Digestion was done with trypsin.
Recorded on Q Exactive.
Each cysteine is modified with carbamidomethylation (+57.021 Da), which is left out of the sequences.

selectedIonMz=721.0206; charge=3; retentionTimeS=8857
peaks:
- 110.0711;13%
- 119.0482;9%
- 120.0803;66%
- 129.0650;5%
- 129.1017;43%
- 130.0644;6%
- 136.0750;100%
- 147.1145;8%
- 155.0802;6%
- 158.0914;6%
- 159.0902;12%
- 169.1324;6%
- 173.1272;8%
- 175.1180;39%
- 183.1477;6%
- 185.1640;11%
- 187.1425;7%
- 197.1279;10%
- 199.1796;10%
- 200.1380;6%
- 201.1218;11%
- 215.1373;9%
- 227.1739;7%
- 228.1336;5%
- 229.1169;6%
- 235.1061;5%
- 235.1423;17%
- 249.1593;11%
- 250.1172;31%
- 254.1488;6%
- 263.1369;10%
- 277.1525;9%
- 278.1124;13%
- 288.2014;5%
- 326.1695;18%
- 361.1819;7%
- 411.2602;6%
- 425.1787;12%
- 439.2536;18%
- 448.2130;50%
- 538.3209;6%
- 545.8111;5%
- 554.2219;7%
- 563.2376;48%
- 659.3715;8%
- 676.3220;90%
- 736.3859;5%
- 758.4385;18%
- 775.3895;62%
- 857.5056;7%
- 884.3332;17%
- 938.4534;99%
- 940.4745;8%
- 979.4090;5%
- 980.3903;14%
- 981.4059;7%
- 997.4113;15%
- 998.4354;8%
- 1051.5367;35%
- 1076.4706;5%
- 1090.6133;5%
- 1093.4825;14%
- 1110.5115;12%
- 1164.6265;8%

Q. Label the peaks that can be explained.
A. 120.0803 imm(F) | 136.0750 imm(Y) | 158.0914 y1-17 | 175.1180 y1 | 199.1796 internal-IL-28 | 201.1218 internal-DI-28 | 227.1739 internal-IL | 229.1169 internal-DI | 235.1423 internal-YV-28 | 249.1593 internal-IY-28 | 250.1172 a2 | 263.1369 internal-YV | 277.1525 internal-IY | 278.1124 b2 | 361.1819 y3 | 425.1787 b3 | 448.2130 y4 | 554.2219 b4 | 563.2376 y5 | 676.3220 y6 | 775.3895 y7 | 884.3332 b7 | 938.4534 y8 | 979.4090 b8-18 | 980.3903 b8-17 | 997.4113 b8 | 1051.5367 y9 | 1093.4825 b9-17 | 1110.5115 b9 | 1164.6265 y10

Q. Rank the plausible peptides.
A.
  NYFENTDILIYVIDSADR (99%)

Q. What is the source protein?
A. ADP-ribosylation factor-like protein 3 (ARL3, P36405), residues 80 to 97.

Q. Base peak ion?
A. At m/z 136.0750 the ion is imm(Y), which denotes the immonium ion of tyrosine.

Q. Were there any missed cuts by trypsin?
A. Missed sites: 0.